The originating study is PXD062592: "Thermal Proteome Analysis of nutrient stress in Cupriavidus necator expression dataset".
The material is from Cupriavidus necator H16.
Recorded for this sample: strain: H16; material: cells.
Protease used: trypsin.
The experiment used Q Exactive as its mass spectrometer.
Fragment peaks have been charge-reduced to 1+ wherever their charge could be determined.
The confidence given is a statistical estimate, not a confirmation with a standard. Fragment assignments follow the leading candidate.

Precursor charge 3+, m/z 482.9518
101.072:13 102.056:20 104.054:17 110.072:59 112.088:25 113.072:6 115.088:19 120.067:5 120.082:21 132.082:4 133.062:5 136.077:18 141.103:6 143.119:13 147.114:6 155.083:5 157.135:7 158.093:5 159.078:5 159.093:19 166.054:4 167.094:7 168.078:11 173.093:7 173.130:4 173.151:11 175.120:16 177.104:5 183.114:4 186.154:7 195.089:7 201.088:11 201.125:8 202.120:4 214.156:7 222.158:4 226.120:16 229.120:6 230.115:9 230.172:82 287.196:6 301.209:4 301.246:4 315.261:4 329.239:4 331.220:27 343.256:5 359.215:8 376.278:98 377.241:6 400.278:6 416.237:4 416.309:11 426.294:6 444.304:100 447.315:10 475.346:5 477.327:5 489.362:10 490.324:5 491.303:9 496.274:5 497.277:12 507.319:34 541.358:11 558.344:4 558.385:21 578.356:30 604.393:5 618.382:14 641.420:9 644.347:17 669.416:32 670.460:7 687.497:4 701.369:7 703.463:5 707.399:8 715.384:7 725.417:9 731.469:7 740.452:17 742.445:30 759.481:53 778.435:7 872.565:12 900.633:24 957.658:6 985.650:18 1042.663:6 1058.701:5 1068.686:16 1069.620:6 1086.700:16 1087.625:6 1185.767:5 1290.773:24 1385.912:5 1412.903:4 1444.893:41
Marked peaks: 101.07: imm Q, 102.06: imm E, 104.05: imm M, 230.17: intact tag, 331.22: b1, 376.28: y1, 416.31: a2, 426.29: b2-18, 444.30: b2, 507.32: y2, 541.36: b3, 578.36: y3, 641.42: a4, 669.42: b4, 707.40: y4, 740.45: b5, 778.44: y5
Match: (+229.16)-TIPQAEAMK(+229.16) (confidence 0.99)
Modifications: a TMT 6/10/11-plex tag on the N-terminus and a TMT 6/10/11-plex tag on K9; Mass error: +1.2 ppm; Explained intensity: 38%; Backbone bonds with an ion: 8 of 8; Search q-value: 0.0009; Protein match: Adenylate kinase (adk, Q0KE20); Residues the ladder does not order: none